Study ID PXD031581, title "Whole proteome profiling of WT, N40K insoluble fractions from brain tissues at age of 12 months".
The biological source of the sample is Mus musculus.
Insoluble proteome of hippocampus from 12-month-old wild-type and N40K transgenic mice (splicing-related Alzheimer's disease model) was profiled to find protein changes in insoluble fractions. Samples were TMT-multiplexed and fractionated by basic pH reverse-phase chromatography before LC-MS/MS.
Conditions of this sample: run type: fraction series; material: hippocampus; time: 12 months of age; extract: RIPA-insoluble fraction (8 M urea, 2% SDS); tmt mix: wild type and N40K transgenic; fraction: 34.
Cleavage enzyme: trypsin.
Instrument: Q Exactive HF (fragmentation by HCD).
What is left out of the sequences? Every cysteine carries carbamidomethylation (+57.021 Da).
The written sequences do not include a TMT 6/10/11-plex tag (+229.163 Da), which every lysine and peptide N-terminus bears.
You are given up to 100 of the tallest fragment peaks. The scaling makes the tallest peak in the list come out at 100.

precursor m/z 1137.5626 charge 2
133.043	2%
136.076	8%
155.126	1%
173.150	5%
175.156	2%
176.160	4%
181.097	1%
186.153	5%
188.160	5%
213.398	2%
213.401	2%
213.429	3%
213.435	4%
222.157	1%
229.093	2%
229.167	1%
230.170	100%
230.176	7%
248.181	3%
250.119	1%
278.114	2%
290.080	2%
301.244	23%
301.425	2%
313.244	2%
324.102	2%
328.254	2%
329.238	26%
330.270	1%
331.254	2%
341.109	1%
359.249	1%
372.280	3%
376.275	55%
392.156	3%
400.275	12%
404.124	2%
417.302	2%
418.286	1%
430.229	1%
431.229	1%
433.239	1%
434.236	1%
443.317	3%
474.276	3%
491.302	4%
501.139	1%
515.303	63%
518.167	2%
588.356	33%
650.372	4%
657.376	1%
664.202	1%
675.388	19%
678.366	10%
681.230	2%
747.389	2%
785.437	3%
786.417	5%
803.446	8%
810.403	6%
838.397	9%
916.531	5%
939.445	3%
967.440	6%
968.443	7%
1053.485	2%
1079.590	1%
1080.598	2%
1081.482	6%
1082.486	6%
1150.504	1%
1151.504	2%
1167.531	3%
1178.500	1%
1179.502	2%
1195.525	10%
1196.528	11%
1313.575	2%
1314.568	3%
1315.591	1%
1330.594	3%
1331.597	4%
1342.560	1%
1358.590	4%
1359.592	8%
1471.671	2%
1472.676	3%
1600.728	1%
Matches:
1. VADYCENNYIQSPDK, probability 99%
PTMs: only the fixed ones; Formula: C93[13C]8H154N22[15N]2O33S; Monoisotopic mass: 2273.1040 Da; Precursor error: +2.9 ppm; Cleavages seen: 14 of 14; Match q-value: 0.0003; Source protein: Abl interactor 2 (Abi2, P62484); Species: Mus musculus; Neutral mass: 2273.111 Da; Order taken from the database: none
Marked peaks: 133.043 is imm. C(cam); 136.076 is imm. Y; 229.093 is int(NN); 230.170 is tag ion; 250.119 is int(NY-CO); 278.114 is int(NY); 290.080 is int(CE); 301.244 is a1; 324.102 is int(YC); 329.238 is b1; 359.249 is y1-NH3; 372.280 is a2; 376.275 is y1; 392.156 is int(NNY); 400.275 is b2; 404.124 is int(CEN); 474.276 is y2-NH3; 491.302 is y2; 515.303 is b3; 518.167 is int(CENN); 588.356 is y3; 650.372 is a4; 657.376 is y4-H2O; 675.388 is y4; 678.366 is b4; 785.437 is y5-H2O; 786.417 is y5-NH3; 803.446 is y5; 810.403 is a5; 838.397 is b5; 916.531 is y6; 939.445 is a6; 967.440 is b6; 968.443 is b6 iso1; 1053.485 is a7; 1079.590 is y7; 1080.598 is y7 iso1; 1081.482 is b7; 1082.486 is b7 iso1; 1167.531 is a8; 1178.500 is b8-NH3; 1179.502 is b8-NH3 iso1; 1195.525 is b8; 1196.528 is b8 iso1; 1330.594 is a9; 1331.597 is a9 iso1; 1358.590 is b9; 1471.671 is b10